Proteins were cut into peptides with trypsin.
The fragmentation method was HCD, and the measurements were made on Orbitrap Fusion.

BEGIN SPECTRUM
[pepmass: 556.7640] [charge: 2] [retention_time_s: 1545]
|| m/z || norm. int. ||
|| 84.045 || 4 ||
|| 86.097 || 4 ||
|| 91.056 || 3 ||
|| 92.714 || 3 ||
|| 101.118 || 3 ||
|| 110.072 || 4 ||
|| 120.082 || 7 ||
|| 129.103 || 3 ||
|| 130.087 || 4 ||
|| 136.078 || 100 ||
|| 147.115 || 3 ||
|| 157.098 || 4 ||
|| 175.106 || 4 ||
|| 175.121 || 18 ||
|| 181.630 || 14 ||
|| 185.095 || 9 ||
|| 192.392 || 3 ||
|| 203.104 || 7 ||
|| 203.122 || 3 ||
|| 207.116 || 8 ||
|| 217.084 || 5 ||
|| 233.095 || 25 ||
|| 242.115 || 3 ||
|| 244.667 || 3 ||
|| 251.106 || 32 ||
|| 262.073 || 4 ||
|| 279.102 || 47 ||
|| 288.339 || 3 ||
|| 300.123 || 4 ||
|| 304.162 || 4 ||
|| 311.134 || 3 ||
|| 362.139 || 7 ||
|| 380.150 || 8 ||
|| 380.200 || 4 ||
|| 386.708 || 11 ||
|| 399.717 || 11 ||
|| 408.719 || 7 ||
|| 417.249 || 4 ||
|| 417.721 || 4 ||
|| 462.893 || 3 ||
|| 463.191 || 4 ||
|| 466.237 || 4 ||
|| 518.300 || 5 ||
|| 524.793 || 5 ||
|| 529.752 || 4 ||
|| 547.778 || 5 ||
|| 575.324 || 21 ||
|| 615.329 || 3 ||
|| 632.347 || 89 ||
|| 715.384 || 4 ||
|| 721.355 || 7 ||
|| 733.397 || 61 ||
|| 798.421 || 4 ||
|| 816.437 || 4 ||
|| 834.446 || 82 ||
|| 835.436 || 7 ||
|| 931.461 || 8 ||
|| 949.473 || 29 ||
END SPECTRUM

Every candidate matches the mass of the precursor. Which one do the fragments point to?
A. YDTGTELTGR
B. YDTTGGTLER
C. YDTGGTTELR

B, YDTTGGTLER.

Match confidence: 99%
Assignments:
immonium Y 136.078
y(6) 632.347
y(8) 834.446
y(7) 733.397
b(2) 279.102
a(2) 251.106
y(9) 949.473
y(5) 575.324
y(1) 175.121
TT-H2O internal 185.095
y(9)-H2O 931.461
b(3) 380.150
b(3)-H2O 362.139
TT internal 203.104
y(8)-H2O++ 408.719
y(4) 518.300
DT internal 217.084
y(8)++ 417.721
immonium L/I 86.097
y(3) 417.249
y(8)-H2O 816.437
b(4)-H2O 463.191
y(9)-H2O++ 466.237
y(7)-H2O 715.384
immonium E-H2O 84.045
y(2) 304.162
y(6)-NH3 615.329